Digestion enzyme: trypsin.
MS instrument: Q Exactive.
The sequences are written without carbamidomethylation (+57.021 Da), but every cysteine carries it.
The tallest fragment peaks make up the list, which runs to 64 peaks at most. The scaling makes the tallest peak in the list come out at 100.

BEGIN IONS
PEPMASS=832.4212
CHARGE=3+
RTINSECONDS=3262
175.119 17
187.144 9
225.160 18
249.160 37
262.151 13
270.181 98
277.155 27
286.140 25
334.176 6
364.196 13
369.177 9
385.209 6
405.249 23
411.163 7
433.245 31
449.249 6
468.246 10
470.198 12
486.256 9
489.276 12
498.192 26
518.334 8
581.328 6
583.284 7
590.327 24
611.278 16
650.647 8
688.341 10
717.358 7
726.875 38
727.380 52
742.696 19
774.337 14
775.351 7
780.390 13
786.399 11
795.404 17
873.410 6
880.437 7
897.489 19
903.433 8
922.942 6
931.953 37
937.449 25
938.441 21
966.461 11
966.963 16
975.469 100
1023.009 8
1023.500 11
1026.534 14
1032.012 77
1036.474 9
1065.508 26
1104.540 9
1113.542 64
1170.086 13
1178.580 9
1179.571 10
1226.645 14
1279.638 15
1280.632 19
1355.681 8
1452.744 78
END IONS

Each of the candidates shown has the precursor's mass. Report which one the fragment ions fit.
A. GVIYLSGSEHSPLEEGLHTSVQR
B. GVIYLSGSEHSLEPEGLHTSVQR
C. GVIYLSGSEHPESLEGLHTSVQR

Answer: C

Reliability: 0.99
Identified fragments:
* 175.119 = y1
* 489.276 = y4
* 590.327 = y5
* 727.380 = y6
* 364.196 = y6++
* 897.489 = y8
* 449.249 = y8++
* 1026.534 = y9
* 1226.645 = y11
* 1355.681 = y12
* 1452.744 = y13
* 726.875 = y13++
* 795.404 = y14++
* 903.433 = y16++
* 931.953 = y17++
* 975.469 = y18++
* 1032.012 = y19++
* 1113.542 = y20++
* 742.696 = y20+++
* 1170.086 = y21++
* 780.390 = y21+++
* 270.181 = b3
* 433.245 = b4
* 786.399 = y14-H2O++
* 922.942 = y17-H2O++
* 966.461 = y18-H2O++
* 966.963 = y18-NH3++
* 1023.009 = y19-H2O++
* 1023.500 = y19-NH3++
* 1104.540 = y20-H2O++
* 405.249 = a4
* 249.160 = internal IY-CO
* 277.155 = internal IY
* 411.163 = internal GSEH
Likely co-fragmented peptide: GDIVTIQGYVQNNSR/2 at m/z 832.42, with y2 262.151, b3 286.140, b4 385.209, b5 486.256, y8 937.449, y9 1065.508, y11 1279.638